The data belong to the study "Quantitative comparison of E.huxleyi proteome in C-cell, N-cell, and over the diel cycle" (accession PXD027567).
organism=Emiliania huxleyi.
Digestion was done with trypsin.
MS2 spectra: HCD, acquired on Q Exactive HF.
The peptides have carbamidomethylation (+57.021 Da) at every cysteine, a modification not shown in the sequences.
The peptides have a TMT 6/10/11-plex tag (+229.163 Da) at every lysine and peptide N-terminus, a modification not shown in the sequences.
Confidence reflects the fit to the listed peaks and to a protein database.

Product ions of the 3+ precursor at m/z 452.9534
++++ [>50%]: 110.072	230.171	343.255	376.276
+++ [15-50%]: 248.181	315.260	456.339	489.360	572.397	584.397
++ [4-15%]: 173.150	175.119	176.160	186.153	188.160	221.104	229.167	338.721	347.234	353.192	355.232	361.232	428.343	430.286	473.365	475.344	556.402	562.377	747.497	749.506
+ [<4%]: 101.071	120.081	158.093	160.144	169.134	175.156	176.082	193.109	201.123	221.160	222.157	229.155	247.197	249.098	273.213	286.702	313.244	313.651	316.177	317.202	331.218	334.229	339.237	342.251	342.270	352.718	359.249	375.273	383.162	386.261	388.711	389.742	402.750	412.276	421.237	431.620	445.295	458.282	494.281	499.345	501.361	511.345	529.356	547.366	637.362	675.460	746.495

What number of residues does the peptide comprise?
It has 7 residues.

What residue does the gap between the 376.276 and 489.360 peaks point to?
The match is leucine or isoleucine (L/I): gap 113.084, residue mass 113.084.

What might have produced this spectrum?
IIQHM[Oxidation]LK
Estimated confidence: near certain

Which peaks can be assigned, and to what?
m/z 101.071: Q immonium
m/z 110.072: H immonium
m/z 230.171: whole tag
m/z 315.260: a1
m/z 343.255: b1
m/z 352.718: b4-NH3 2+
m/z 359.249: y1-NH3
m/z 361.232: b4 2+
m/z 376.276: y1
m/z 428.343: a2
m/z 431.620: parent-CH4SO 3+
m/z 456.339: b2
m/z 489.360: y2
m/z 556.402: a3
m/z 572.397: y3-CH4SO
m/z 584.397: b3

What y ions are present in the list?
y1 and y2.

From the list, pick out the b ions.
b1, b2, b3 and b4.

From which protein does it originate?
Heat shock protein 70 (EMIHUDRAFT_442092, R1F8P6), residues 256 to 262 (not unique: other genes encoding it, 1).